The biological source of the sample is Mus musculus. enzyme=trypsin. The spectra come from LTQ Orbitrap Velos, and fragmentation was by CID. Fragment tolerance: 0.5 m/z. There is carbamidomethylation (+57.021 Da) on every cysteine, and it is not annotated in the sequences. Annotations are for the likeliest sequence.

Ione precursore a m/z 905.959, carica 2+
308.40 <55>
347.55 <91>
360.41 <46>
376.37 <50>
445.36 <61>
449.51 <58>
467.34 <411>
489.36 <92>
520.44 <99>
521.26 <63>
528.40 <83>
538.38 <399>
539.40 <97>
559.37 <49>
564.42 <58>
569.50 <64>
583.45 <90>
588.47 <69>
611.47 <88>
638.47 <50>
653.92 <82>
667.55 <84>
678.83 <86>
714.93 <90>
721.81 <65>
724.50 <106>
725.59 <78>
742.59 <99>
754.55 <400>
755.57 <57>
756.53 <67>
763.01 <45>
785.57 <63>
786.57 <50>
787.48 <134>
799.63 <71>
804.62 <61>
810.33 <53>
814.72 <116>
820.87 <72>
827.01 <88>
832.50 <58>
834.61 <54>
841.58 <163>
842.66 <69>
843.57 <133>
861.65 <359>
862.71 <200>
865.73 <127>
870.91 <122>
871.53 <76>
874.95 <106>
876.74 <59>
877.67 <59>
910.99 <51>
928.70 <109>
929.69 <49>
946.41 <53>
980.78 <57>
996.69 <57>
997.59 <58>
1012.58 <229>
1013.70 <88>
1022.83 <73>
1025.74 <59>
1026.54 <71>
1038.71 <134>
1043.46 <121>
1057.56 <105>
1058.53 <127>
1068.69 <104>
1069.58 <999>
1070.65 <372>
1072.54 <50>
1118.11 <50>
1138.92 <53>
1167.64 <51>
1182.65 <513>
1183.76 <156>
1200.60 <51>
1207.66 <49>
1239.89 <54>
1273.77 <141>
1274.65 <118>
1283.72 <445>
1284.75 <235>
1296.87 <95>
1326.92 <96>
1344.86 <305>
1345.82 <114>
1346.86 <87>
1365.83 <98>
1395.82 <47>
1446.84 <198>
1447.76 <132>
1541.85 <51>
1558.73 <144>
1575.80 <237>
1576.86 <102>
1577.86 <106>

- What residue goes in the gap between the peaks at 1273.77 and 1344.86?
  Observed difference: 71.09. Matching residue: alanine (A). Residue mass: 71.04.

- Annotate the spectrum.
  y4+ at 467.34 | y5+ +A at 538.38 | y6+ +E at 667.55 | y7+ +S at 754.55 | y9+ +EE at 1012.58 | y10+ +G at 1069.58 | y11+ +L at 1182.65 | y12+ +T at 1283.72 | y13+ +Y at 1446.84 | y14+ +E at 1575.80 | b4+ at 528.40 | b6+ +TL at 742.59 | b7+ +G at 799.63 | b8+ +E at 928.70 | b9+ +E at 1057.56 | b11+ +SE at 1273.77 | b12+ +A at 1344.86 | y5-H2O+ at 520.44 | b5-H2O+ at 611.47 | b6-H2O+ at 724.50 | y5+ M+1 at 539.40 | y7+ M+1 at 755.57 | b8+ M+1 at 929.69 | y9+ M+1 at 1013.70 | y10+ M+1 at 1070.65 | y11+ M+1 at 1183.76 | b11+ M+1 at 1274.65 | y12+ M+1 at 1284.75 | b12+ M+1 at 1345.82 | y13+ M+1 at 1447.76 | y14+ M+1 at 1576.86

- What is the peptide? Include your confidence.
  K[+8.0142]VEYTLGEESEAPGQR[+10.0083]
How sure: 0.99

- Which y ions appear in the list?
  y4, y5, y6, y7, y9, y10, y11, y12, y13 and y14.

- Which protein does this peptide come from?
  Eukaryotic translation initiation factor 4 gamma 1 (Eif4g1, Q6NZJ6), residues 1421 to 1436.

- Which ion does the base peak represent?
  m/z: 1069.58 | Ion: y10+ | Description: the last 10 residues (GEESEAPGQR), charge 1+